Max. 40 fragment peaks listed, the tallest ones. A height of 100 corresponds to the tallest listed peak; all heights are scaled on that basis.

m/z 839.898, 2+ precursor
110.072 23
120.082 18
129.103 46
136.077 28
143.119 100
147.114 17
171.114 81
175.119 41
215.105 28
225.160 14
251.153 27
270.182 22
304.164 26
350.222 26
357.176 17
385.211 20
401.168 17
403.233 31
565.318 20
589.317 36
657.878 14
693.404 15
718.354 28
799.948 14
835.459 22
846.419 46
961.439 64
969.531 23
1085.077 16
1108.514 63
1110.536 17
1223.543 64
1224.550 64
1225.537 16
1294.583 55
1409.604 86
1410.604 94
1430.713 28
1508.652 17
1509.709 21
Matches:
  GIVDADFDQEWVER (near certain)
Elemental formula: C74H107N19O26
Share of listed intensity explained: 71%
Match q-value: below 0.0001
Assigned peaks:
Imm-F: 120.082
a2+: 143.119
b2+: 171.114
y1+: 175.119
VD internal: 215.105
b3+: 270.182
y2+: 304.164
b4+: 385.211
VDAD internal: 401.168
y3+: 403.233
y4+: 589.317
b7+: 718.354
y6+: 846.419
b9+: 961.439
y8+: 1108.514
y9+: 1223.543
y9+ iso1: 1224.550
y10+: 1294.583
y11+: 1409.604
y11+ iso1: 1410.604
y12+: 1508.652

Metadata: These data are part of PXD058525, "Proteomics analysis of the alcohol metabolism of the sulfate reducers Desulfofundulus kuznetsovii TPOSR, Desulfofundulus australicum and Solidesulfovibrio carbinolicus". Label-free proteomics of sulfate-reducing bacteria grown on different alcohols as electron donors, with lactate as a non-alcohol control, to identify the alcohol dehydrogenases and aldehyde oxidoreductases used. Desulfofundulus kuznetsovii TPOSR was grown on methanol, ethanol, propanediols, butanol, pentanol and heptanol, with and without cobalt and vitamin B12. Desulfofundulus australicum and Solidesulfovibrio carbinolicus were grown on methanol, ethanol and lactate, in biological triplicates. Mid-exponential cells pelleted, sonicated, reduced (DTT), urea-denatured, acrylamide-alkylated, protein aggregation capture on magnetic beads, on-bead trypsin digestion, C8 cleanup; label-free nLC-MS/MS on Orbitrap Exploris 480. Experimental condition: material: cells; genotype: wild type; treatment: electron donor: methanol; dose: 20 mM; medium: sulfate basal medium with cobalt and vitamin B12; time: mid-exponential phase. Digestion: trypsin. Fragmentation was carried out by HCD, with Orbitrap Exploris 480 as the instrument.